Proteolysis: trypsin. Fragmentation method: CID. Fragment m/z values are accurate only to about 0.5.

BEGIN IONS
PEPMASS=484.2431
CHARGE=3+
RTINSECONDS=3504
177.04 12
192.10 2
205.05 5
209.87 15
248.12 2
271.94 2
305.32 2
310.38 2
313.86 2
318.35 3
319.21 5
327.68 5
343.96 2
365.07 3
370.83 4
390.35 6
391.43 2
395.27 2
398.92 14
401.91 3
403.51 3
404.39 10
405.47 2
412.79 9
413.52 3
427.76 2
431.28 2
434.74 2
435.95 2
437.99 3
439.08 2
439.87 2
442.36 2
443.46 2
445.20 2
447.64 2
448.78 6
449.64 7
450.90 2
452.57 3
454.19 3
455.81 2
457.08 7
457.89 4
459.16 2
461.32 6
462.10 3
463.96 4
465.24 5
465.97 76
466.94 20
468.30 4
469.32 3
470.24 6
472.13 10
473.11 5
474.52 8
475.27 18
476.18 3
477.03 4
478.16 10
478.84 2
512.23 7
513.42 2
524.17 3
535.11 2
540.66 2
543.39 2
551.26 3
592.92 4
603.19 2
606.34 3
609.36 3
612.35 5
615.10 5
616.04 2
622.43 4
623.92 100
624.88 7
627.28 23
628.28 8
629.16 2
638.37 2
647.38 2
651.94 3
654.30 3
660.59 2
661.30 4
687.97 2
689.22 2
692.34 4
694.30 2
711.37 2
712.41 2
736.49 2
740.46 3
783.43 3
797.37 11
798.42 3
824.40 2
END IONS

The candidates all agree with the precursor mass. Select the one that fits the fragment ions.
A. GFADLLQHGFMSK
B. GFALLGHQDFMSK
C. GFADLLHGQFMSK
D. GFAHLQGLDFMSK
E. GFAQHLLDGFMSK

D.

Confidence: 99%
Assigned peaks:
* 623.92 = y11^2+
* 627.28 = y5
* 177.04 = a2
* 797.37 = y7
* 412.79 = b8^2+
* 628.28 = y5 M+1
* 512.23 = y4
* 205.05 = b2
* 365.07 = y3
* 798.42 = y7 M+1
* 740.46 = y6
* 654.30 = b6
* 513.42 = y4 M+1
* 711.37 = b7